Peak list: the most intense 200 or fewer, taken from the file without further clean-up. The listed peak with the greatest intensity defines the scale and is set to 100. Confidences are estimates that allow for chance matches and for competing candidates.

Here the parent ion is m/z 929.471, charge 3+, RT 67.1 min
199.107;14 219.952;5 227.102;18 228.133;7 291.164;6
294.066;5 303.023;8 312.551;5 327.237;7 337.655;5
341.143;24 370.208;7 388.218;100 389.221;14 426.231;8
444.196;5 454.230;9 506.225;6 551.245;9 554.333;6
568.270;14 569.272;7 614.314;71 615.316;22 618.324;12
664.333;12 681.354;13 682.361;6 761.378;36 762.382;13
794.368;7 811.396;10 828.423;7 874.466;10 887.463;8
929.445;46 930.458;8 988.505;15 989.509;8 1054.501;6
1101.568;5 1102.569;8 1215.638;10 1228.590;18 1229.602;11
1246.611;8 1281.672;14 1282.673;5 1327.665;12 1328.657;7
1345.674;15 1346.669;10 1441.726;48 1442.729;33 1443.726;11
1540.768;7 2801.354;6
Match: KVVGSM(ox)PTAGSAGSVPENLNLFPEPGSK
Assignment confidence: 0.90
Modifications: oxidation on M6
Matched intensity: 80%
Bonds covered: 13 of 27
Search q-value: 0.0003
Source protein: Stromal membrane-associated protein 2 (SMAP2, Q8WU79)
Measured neutral mass: 2785.391 Da
Residues the ladder does not order: K1-V3, G4-M6, P7-A9, G10-A12, G13-S14, P16-E17, N18-L19, P23-E24, G26-K28
Fragment assignments:
199.107	int. PT
227.102	int. PE
228.133	int. NL
291.164	y3
327.237	b3
341.143	int. PEN
370.208	y4-H2O
388.218	y4
389.221	y4 isotope
454.230	int. PENL
568.270	int. PENLN
569.272	int. PENLN isotope
614.314	y6
615.316	y6 isotope
618.324	b6
664.333	b15-H2O²⁺
681.354	int. PENLNL
682.361	int. PENLNL isotope
761.378	y7
762.382	y7 isotope
874.466	y8
887.463	b9
988.505	y9
989.509	y9 isotope
1102.569	b12
1215.638	y11
1228.590	b14-H2O
1229.602	b14-H2O isotope
1246.611	b14
1281.672	b15-CH4SO
1282.673	b15-CH4SO isotope
1327.665	b15-H2O
1328.657	b15-H2O isotope
1345.674	b15
1346.669	b15 isotope
1441.726	y13
1442.729	y13 isotope
1443.726	y13 2nd isotope

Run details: In terms of species, the sample is from Homo sapiens. The enzyme used for digestion was trypsin. Run on Q Exactive HF, fragmented with HCD.